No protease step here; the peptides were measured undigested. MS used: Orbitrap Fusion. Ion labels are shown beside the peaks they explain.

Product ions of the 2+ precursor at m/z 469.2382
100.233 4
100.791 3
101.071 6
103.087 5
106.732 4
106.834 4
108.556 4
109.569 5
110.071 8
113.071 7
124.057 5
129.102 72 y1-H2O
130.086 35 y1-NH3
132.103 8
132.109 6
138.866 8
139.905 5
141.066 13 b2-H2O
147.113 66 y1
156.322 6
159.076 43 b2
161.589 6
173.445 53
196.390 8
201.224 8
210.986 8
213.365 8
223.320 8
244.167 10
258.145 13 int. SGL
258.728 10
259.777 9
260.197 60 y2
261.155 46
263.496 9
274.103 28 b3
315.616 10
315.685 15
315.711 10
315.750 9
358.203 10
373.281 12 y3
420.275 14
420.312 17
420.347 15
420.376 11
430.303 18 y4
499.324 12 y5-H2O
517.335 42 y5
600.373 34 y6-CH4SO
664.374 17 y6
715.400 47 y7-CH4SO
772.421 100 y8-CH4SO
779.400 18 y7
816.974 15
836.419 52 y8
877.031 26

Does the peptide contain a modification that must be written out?
Yes, the peptide has oxidation on M4.

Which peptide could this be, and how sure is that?
TGDM(ox)SGLLK
Confidence: secure

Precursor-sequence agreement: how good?
m/z calculated: 469.2366. Resulting error: +3.4 ppm.

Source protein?
Angio-associated migratory cell protein (AAMP, Q13685), residues 151 to 159.

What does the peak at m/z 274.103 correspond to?
mz=274.103; ion=b3; description=the first 3 residues (TGD), charge 1+